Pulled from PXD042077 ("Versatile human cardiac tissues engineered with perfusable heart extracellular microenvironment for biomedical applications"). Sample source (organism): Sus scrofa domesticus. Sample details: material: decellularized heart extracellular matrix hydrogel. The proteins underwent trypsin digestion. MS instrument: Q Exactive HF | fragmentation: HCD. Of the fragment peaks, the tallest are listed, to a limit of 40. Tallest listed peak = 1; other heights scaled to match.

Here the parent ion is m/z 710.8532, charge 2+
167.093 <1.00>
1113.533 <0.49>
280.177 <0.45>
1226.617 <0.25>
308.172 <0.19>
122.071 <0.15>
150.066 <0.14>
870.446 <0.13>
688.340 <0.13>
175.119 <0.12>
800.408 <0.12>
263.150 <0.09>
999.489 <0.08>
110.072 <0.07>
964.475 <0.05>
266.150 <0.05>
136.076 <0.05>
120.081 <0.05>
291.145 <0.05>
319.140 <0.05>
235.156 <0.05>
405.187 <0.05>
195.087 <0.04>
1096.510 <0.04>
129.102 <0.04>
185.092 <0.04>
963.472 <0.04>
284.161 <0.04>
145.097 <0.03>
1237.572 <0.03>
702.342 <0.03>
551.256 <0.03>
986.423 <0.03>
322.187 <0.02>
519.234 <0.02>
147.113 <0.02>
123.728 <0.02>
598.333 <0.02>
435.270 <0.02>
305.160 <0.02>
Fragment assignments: 175.119 -> y1 | 322.187 -> y2 | 435.270 -> y3 | 598.333 -> y4 | 870.446 -> y7 | 999.489 -> y8 | 1113.533 -> y9 | 1226.617 -> y10 | 308.172 -> b2 | 551.256 -> b4 | 986.423 -> b8 | 305.160 -> y2-17 | 1096.510 -> y9-17 | 405.187 -> b3-17 | 167.093 -> a1 | 280.177 -> a2 | 702.342 -> parent-17(2+) | 110.072 -> immonium H | 120.081 -> immonium F | 136.076 -> immonium Y
Peptide matches:
- H[Carbamidomethyl]LNEGSQYLFR: 60%
- [Carbamidomethyl]-HLNEGSQYLFR: 30%
The site of the modification is ambiguous.